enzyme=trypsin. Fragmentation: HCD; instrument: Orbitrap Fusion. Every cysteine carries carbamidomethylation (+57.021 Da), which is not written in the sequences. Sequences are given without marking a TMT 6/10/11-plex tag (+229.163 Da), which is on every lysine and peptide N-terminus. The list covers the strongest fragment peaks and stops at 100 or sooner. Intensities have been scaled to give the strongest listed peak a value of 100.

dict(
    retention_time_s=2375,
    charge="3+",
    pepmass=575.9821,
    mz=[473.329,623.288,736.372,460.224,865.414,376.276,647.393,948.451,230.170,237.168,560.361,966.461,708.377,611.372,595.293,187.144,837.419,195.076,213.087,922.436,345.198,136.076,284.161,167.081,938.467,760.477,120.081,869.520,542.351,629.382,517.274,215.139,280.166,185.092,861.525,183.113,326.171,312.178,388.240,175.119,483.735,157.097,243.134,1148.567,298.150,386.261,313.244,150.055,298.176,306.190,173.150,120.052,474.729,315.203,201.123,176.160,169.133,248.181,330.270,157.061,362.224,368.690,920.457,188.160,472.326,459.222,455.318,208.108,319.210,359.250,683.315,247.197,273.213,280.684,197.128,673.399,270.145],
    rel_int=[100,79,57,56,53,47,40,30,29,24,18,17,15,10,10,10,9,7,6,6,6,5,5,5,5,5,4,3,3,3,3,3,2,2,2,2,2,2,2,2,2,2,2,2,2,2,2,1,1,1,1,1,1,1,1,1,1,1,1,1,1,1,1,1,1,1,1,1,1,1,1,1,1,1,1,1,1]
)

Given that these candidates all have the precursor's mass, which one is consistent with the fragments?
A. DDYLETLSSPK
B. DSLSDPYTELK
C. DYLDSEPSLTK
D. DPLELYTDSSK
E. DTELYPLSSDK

The answer is DDYLETLSSPK, option A. Matching b and y ions: 14 for A, 2 for B, 3 for C, 2 for D and 2 for E.

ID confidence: 99%
Assigned peaks: y_1 (376.276) | y_2 (473.329) | y_2++ (237.168) | y_3 (560.361) | y_3++ (280.684) | y_4 (647.393) | y_5 (760.477) | y_6 (861.525) | b_1 (345.198) | b_2 (460.224) | b_3 (623.288) | b_4 (736.372) | b_5 (865.414) | b_6 (966.461) | y_1-NH3 (359.250) | y_2-H2O (455.318) | y_3-H2O (542.351) | y_4-H2O (629.382) | b_6-H2O (948.451) | b_8-H2O (1148.567) | a_3 (595.293) | a_4 (708.377) | a_5 (837.419) | a_6 (938.467) | int. SP-CO (157.097) | int. SP-H2O (167.081) | int. LS-H2O (183.113) | int. SP (185.092) | int. TL-CO (187.144) | int. TL-H2O (197.128) | int. LS (201.123) | int. TL (215.139) | int. LE (243.134) | immonium Y (136.076) | intact tag (230.170)